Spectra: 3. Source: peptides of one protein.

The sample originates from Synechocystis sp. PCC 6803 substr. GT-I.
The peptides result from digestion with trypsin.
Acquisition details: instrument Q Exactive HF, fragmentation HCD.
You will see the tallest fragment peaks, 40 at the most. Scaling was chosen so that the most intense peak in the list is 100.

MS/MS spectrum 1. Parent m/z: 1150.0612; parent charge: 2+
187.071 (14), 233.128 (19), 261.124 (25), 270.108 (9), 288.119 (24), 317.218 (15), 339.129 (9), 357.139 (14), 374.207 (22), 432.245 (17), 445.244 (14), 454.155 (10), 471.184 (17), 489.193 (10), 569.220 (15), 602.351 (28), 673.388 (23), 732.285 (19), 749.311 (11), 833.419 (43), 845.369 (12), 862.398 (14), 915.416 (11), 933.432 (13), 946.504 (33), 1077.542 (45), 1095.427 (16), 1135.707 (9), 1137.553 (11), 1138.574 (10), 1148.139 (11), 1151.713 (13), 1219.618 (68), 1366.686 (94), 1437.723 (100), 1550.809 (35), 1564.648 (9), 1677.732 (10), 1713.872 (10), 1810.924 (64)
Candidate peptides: {"DATSNPYLAFAAMLC[Carbamidomethyl]AGIDGIK": 0.99}
Interpreted peaks: 187.071 -> b2, 233.128 -> internal-PY-CO, 261.124 -> internal-PY, 270.108 -> b3-H2O, 288.119 -> b3, 317.218 -> y3, 357.139 -> b4-H2O, 374.207 -> internal-PYL, 432.245 -> y4, 445.244 -> internal-PYLA, 471.184 -> b5-H2O, 489.193 -> b5, 569.220 -> b6-NH3, 602.351 -> y6, 673.388 -> y7, 732.285 -> b7-NH3, 749.311 -> b7, 833.419 -> y8, 845.369 -> b8-NH3, 862.398 -> b8, 915.416 -> b9-H2O, 933.432 -> b9, 946.504 -> y9, 1077.542 -> y10, 1219.618 -> y12, 1366.686 -> y13, 1437.723 -> y14, 1550.809 -> y15, 1713.872 -> y16, 1810.924 -> y17

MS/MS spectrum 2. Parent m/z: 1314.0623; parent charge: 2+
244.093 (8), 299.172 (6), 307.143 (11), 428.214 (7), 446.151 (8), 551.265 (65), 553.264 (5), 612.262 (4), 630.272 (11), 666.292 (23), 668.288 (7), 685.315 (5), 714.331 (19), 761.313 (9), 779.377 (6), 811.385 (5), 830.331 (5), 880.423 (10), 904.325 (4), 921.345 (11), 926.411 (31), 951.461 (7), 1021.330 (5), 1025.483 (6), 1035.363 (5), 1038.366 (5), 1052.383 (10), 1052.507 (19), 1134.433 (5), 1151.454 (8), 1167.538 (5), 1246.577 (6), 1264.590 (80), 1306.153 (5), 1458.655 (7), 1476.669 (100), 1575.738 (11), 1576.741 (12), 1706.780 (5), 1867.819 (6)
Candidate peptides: {"AINESDMC[Carbamidomethyl]MVPDPN[Deamidated]TATIDPFC[Carbamidomethyl]K": 0.99}
Interpreted peaks: 244.093 -> internal-NE, 299.172 -> b3, 307.143 -> y2, 428.214 -> b4, 446.151 -> internal-NESD, 551.265 -> y4, 612.262 -> b6-H2O, 630.272 -> b6, 666.292 -> y5, 761.313 -> b7, 779.377 -> y6, 880.423 -> y7, 904.325 -> b8-NH3, 921.345 -> b8, 951.461 -> y8, 1035.363 -> b9-NH3, 1052.383 -> b9, 1052.507 -> y9, 1134.433 -> b10-NH3, 1151.454 -> b10, 1167.538 -> y10, 1246.577 -> y11-H2O, 1264.590 -> y11, 1458.655 -> y13-H2O, 1476.669 -> y13, 1575.738 -> y14, 1576.741 -> y14 M+1, 1706.780 -> y15

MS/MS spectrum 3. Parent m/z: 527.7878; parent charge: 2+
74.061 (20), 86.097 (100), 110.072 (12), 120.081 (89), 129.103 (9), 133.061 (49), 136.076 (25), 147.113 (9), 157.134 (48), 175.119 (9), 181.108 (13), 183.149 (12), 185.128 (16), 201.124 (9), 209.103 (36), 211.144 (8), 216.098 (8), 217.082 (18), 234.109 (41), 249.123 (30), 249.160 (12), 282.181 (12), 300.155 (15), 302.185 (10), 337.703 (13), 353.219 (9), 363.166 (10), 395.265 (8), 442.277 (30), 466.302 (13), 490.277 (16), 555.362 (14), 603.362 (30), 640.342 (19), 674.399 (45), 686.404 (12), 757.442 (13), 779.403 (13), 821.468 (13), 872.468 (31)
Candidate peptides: {"HAPALLAFTN": 0.99}
Interpreted peaks: 74.061 -> immonium T, 86.097 -> immonium L/I, 110.072 -> immonium H, 120.081 -> immonium F, 133.061 -> y1, 157.134 -> internal-AL-CO, 181.108 -> a2, 185.128 -> internal-AL, 209.103 -> b2, 216.098 -> y2-H2O, 217.082 -> y2-NH3, 234.109 -> y2, 249.123 -> internal-FT, 282.181 -> internal-PAL, 302.185 -> b6²⁺, 337.703 -> b7²⁺, 353.219 -> internal-APAL, 363.166 -> y3-H2O, 395.265 -> internal-PALL, 466.302 -> internal-PALLA, 490.277 -> b5, 603.362 -> b6, 674.399 -> b7, 821.468 -> b8

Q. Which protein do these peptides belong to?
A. Glutamine synthetase (glnA, P77961).

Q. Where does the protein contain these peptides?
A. AINESDMCMVPDPNTATIDPFCK (62-84), HAPALLAFTN (307-316), DATSNPYLAFAAMLCAGIDGIK (366-387).

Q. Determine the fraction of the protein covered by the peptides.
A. Together they cover 55 out of 473 residues (12%).